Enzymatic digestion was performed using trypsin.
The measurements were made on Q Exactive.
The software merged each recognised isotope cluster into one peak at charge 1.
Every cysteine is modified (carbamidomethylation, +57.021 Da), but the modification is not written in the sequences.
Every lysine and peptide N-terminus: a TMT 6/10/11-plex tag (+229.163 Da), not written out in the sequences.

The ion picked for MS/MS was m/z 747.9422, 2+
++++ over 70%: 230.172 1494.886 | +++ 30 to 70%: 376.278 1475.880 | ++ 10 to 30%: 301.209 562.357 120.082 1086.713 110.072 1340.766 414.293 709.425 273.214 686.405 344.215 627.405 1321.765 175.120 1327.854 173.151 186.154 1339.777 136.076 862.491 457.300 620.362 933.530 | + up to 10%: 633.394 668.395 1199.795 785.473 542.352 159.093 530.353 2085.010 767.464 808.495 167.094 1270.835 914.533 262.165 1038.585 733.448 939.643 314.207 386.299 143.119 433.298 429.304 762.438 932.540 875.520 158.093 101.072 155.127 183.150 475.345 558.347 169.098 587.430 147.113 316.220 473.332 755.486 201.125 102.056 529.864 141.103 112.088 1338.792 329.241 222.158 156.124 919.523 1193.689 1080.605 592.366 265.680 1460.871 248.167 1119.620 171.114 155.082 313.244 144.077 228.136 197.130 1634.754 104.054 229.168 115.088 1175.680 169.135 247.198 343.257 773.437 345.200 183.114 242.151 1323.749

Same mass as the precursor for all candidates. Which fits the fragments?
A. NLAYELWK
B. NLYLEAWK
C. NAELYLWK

Which one? B, NLYLEAWK. Matched b and y ion counts: 7 for A, 12 for B and 5 for C.

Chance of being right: 0.99
Assigned peaks: 376.278: y1, 562.357: y2, 633.394: y3, 762.438: y4, 875.520: y5, 1038.585: y6, 344.215: b1, 457.300: b2, 620.362: b3, 733.448: b4, 862.491: b5, 933.530: b6, 316.220: a1, 429.304: a2, 592.366: a3, 1494.886: prec, 102.056: Imm-E, 136.076: Imm-Y, 159.093: Imm-W, 230.172: whole tag